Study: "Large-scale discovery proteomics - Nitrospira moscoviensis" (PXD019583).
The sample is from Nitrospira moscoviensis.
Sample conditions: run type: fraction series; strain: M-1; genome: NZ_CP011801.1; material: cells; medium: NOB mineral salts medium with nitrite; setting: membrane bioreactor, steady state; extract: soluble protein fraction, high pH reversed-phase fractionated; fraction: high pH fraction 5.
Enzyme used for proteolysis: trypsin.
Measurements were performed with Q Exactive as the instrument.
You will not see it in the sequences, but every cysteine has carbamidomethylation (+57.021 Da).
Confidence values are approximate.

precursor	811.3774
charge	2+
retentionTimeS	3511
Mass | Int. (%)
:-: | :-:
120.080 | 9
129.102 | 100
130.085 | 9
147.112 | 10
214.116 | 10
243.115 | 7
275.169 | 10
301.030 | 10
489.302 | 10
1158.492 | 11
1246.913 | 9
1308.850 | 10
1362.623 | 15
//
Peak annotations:
| m/z | ion |
|---|---|
| 147.112 | y1 +K |
| 275.169 | y3 +GA |
| 489.302 | y5 +TL |
| 1362.623 | y12 |
| 129.102 | y1-H2O |
| 130.085 | y1-NH3 |
| 243.115 | b2-NH3 |
| 120.080 | immonium F |
Best candidate: MKGFFYDDETLGAK, 90%
Modifications: none | Elemental formula: C74H108N16O23S | Monoisotopic mass: 1620.7494 Da | Mass error: -5.6 ppm | Matched intensity: 78% | Protein: Elongation factor G (fusA, A0A0K2G9I2) | Protein positions: 181-194 | Organism: Nitrospira moscoviensis | Precursor neutral mass: 1620.740 Da | Residues the ladder does not order: M1-K2, G3-E9, T10-L11, G12-A13